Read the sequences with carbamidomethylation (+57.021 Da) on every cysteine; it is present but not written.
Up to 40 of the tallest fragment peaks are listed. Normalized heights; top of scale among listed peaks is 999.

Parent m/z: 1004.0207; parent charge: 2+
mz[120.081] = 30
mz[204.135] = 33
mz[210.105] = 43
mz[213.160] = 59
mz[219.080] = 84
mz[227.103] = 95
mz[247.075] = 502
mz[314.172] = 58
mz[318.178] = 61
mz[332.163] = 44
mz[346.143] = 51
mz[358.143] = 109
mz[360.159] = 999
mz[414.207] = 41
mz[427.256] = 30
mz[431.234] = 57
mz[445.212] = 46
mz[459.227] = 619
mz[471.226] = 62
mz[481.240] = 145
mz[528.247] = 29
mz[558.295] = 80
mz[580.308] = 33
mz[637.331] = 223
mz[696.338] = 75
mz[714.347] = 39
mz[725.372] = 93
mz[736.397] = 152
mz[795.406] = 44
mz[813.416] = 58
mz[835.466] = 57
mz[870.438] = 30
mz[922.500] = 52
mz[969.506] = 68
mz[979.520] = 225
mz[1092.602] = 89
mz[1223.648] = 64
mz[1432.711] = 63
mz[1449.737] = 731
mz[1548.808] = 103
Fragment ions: 204.135 (y2 +GK) | 318.178 (y3 +N) | 481.240 (y4 +Y) | 580.308 (y5 +V) | 637.331 (y6 +G) | 736.397 (y7 +V) | 835.466 (y8 +V) | 922.500 (y9 +S) | 979.520 (y10 +G) | 1092.602 (y11 +I) | 1223.648 (y12 +M) | 1449.737 (y14 +PE) | 725.372 (y14++) | 1548.808 (y15 +V) | 247.075 (b2 +DM) | 360.159 (b3 +I) | 459.227 (b4 +V) | 558.295 (b5 +V) | 1432.711 (y14-NH3) | 219.080 (a2) | 332.163 (a3) | 431.234 (a4) | 213.160 (internal IV) | 227.103 (internal PE) | 358.143 (internal PEM) | 471.226 (internal PEMI) | 528.247 (internal PEMIG)
First choice: DMIVVPEMIGSVVGVYNGK (0.99)
Modified residues: none; Explained intensity: 89%; Cleavages seen: 15 of 18; Protein: 40S ribosomal protein S15 (LOC116302213, A0A6P8IK54); Position in protein: 84-102; Observed mass: 2006.027 Da

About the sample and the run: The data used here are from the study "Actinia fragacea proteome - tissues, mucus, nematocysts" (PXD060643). Source species: Actinia fragacea. Experimental condition: extract: SDT buffer protein extract, trypsin digest. For digestion, trypsin was used. Fragmentation was carried out by HCD, with Q Exactive HF as the instrument.